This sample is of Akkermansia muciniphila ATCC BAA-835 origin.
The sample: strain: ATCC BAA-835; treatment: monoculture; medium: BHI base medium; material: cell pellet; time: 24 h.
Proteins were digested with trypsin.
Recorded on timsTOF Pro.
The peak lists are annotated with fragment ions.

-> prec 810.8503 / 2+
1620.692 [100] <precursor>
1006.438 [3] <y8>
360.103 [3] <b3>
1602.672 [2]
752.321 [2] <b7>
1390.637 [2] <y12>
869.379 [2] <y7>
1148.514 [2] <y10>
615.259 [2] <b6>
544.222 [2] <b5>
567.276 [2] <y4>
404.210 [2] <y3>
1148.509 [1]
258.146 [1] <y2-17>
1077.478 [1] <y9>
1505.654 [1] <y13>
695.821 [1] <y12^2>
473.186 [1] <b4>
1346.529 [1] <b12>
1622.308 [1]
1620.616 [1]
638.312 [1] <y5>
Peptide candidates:
#1 DDEIAAHC(+57.02)AAYEQK | near certain
Modified residues: carbamidomethylation on C8
Formula: C67H101N19O26S
Calculated monoisotopic mass: 1619.6886 Da
Matched intensity: 95%
Source protein: Glucosamine-6-phosphate deaminase (nagB, B2UN29)